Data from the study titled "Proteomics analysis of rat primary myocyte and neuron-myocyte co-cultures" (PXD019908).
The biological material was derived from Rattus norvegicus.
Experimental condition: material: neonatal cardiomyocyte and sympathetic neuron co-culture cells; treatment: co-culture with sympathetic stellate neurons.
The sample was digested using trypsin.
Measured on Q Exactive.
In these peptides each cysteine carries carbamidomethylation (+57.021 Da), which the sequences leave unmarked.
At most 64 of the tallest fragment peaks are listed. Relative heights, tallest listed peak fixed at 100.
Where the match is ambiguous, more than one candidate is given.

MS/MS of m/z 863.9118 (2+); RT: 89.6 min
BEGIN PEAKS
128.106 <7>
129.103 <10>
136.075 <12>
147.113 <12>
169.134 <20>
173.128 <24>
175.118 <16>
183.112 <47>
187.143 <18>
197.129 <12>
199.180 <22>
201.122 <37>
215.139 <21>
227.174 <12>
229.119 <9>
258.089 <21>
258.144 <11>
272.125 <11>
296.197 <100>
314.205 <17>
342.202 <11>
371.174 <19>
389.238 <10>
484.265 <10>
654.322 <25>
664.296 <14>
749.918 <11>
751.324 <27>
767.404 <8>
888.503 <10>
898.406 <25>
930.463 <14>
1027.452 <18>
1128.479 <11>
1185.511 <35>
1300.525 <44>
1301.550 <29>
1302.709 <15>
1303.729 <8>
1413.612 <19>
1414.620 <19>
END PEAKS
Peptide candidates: {"VTLLDGTEFSCDLEK": 0.99}
Elemental formula: C74H119N17O28S
Theoretical neutral mass: 1725.8131 Da
Precursor mass error: -2.4 ppm
Matched intensity: 71%
Cleavages seen: 11 of 14
Protein match: Erythrocyte membrane protein band 4.1-like 2 (Epb41l2, A0A0G2K162)
Precursor neutral mass: 1725.809 Da
Order taken from the database: V1-T2, C11-D12, L13-E14
Fragment matches:
147.113 y1 +K
389.238 y3 +LE
664.296 y5 +CD
751.324 y6 +S
898.406 y7 +F
1027.452 y8 +E
1128.479 y9 +T
1185.511 y10 +G
1300.525 y11 +D
1413.612 y12 +L
201.122 b2 +VT
314.205 b3 +L
129.103 y1-H2O
258.144 y2-H2O
183.112 b2-H2O
296.197 b3-H2O
173.128 a2
187.143 int(TL-CO)
197.129 int(TL-H2O)
199.180 int(LL-CO)
215.139 int(TL)
227.174 int(LL)
229.119 int(LD)
342.202 int(LLD)
1414.620 y12 iso1